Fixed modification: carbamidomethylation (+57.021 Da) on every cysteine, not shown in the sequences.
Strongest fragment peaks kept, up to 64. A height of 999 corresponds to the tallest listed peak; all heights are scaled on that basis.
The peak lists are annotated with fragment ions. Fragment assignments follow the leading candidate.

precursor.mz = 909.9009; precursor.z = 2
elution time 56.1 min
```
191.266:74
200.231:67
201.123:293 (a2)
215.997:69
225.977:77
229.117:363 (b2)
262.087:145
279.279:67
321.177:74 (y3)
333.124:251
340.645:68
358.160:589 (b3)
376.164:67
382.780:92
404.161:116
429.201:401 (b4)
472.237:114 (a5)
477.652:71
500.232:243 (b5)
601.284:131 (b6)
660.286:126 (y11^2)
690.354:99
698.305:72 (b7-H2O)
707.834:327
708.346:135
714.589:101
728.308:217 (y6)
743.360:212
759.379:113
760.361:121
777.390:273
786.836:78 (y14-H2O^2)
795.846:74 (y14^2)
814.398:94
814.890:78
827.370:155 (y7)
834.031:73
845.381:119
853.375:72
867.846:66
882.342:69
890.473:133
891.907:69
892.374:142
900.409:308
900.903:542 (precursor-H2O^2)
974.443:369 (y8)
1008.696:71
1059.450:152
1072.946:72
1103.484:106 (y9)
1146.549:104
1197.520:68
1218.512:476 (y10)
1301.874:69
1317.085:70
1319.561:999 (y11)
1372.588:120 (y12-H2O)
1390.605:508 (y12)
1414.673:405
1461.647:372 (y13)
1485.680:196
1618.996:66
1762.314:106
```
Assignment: DLEAATN(+0.98)EFVEDYSSK 0.99
Chemical formula: C78H115N17O33; Theoretical neutral mass: 1817.7843 Da; Precursor mass error: +1.6 ppm; Bonds covered: 10 of 15; Protein's organism: Schizosaccharomyces pombe; Order not fixed by the main ion series: D1-L2, E11-Y13, S14-K16

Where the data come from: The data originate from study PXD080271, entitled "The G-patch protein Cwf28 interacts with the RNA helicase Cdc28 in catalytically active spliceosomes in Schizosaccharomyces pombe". The sample was sourced from Schizosaccharomyces pombe. The sample: strain: h- cwf28-TAP::KanMX4; genotype: Cwf28 C-terminally TAP-tagged; material: tandem affinity purification eluate from cells; treatment: bait: Cwf28-TAP; medium: YE + 5S, 32 °C; extract: tandem affinity purification, tryptic digest. The proteins underwent trypsin digestion. The fragmentation method was HCD, and the measurements were made on LTQ Orbitrap Elite.